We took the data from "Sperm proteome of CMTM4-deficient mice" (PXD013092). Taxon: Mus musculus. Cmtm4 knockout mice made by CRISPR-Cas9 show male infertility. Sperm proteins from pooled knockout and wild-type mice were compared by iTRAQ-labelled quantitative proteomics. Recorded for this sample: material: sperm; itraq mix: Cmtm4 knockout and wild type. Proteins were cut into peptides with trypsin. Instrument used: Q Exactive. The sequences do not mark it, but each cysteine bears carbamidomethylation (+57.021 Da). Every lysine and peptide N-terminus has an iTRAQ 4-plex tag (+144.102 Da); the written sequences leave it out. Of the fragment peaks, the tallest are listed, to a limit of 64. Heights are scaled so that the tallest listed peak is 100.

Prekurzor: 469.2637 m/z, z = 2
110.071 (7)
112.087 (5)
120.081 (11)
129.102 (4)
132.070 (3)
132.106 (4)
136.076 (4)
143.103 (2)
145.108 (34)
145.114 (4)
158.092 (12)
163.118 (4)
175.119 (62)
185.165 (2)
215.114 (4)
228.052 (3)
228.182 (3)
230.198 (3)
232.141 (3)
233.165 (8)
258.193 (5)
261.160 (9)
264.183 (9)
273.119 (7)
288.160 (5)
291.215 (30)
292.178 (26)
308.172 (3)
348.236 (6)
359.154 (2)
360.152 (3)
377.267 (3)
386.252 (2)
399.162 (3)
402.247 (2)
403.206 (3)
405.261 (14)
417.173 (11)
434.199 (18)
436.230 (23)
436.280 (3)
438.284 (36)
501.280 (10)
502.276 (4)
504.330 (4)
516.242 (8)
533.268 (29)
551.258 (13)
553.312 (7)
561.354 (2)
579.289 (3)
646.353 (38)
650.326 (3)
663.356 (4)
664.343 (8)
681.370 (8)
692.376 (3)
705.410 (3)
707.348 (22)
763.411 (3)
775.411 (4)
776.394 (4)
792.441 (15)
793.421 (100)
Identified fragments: {"y1+ +R": 175.119, "y4+ +GSD": 434.199, "y5+ +V": 533.268, "y6+ +I": 646.353, "b1+ +F": 292.178, "b2+ +I": 405.261, "b3+ +V": 504.330, "b4+ +G": 561.354, "b6+ +SD": 763.411, "y1-NH3+": 158.092, "y2-NH3+": 273.119, "y3-NH3+": 360.152, "y4-NH3+": 417.173, "y5-NH3+": 516.242, "a1+": 264.183, "a2+": 377.267, "internal-VGSD": 359.154, "imm. R-NH3": 112.087, "imm. F": 120.081, "intact tag": 145.108}
ID: FIVGSDR (prob. 98%)
Mods: only the fixed ones
Formula: C39[13C]3H68N11[15N]O12
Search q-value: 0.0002
Measured neutral mass: 936.513 Da
Order not shown by the fragments: S5-D6